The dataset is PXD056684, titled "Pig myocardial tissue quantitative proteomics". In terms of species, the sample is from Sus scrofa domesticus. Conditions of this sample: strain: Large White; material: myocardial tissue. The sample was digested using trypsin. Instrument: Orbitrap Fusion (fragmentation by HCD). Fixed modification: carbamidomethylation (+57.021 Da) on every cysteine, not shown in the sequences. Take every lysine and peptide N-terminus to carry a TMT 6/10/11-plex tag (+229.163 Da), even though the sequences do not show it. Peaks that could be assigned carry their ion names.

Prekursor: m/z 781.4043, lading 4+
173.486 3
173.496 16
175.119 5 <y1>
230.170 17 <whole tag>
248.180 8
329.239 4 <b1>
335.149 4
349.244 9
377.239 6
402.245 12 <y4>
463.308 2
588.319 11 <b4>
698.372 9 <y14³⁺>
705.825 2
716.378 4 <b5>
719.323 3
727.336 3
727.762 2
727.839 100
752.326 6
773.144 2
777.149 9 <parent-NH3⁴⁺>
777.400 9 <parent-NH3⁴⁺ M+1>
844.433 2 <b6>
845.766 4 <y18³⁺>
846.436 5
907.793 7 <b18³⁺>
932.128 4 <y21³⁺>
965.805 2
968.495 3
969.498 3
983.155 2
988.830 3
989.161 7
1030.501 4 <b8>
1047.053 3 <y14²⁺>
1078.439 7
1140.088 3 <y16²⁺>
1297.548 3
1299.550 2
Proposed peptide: VSGDQQADTEMKEEQKNDVAGR
How sure: 90%
Formula: C120[13C]12H219N34[15N]3O47S | Monoisotopic mass: 3121.5918 Da | Precursor error: -1.2 ppm | Share of listed intensity explained: 34% | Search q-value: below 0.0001 | Neutral mass: 3121.588 Da | Order not fixed by the main ion series: S2-D4, A7-D8, T9-D18, V19-G21